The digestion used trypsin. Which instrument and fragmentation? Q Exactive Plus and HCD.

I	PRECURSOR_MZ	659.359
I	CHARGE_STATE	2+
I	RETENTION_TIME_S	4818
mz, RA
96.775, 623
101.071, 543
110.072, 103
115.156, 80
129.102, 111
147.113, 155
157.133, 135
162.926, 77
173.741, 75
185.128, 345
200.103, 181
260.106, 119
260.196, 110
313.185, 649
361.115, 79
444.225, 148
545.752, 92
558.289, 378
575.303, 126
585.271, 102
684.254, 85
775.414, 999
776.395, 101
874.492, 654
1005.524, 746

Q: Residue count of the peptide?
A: Residues: 12.

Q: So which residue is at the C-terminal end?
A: It is lysine (K).

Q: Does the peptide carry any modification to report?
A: No, nothing to report.

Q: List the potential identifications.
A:
1) LAQMVSLADEIK: 99%

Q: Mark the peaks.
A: 147.113 y1 | 260.196 y2 | 575.303 y5 | 775.414 y7 | 874.492 y8 | 1005.524 y9 | 185.128 b2 | 313.185 b3 | 444.225 b4 | 129.102 y1-H2O | 558.289 y10-H2O++ | 157.133 a2 | 200.103 internal AQ | 260.106 internal QM | 101.071 immonium Q

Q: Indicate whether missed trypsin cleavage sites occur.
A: Zero missed sites.

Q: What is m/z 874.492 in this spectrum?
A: Peak at m/z 874.492, assigned y8: the last 8 residues (VSLADEIK), charge 1+.